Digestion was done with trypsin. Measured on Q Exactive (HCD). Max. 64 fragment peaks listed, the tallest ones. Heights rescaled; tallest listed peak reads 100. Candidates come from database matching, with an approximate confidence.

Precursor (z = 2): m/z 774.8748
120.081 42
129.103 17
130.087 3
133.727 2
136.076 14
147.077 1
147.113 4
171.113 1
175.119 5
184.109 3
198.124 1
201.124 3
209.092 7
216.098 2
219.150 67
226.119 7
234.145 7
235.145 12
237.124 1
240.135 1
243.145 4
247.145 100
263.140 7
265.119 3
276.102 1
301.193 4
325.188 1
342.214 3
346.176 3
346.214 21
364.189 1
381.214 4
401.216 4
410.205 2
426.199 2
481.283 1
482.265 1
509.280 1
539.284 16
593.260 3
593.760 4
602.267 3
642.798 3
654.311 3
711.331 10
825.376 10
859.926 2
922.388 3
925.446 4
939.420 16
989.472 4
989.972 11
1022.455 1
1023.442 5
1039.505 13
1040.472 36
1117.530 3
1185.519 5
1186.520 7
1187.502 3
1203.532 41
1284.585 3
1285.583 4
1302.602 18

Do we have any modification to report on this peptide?
Modifications to report: none.

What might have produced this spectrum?
VFVYTNNGDGTFSK
Reliability: 0.99

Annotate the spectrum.
147.113 y1 | 234.145 y2 | 381.214 y3 | 482.265 y4 | 539.284 y5 | 654.311 y6 | 711.331 y7 | 825.376 y8 | 939.420 y9 | 1040.472 y10 | 1203.532 y11 | 602.267 y11²⁺ | 1302.602 y12 | 247.145 b2 | 346.214 b3 | 509.280 b4 | 129.103 y1-H2O | 130.087 y1-NH3 | 364.189 y3-NH3 | 922.388 y9-NH3 | 1022.455 y10-H2O | 1023.442 y10-NH3 | 1185.519 y11-H2O | 593.260 y11-H2O²⁺ | 593.760 y11-NH3²⁺ | 1284.585 y12-H2O | 1285.583 y12-NH3 | 642.798 y12-H2O²⁺ | 219.150 a2 | 481.283 a4 | 216.098 int. TN | 235.145 int. VY-CO | 237.124 int. YT-CO | 263.140 int. VY | 265.119 int. YT | 410.205 int. FVY | 120.081 immonium F | 136.076 immonium Y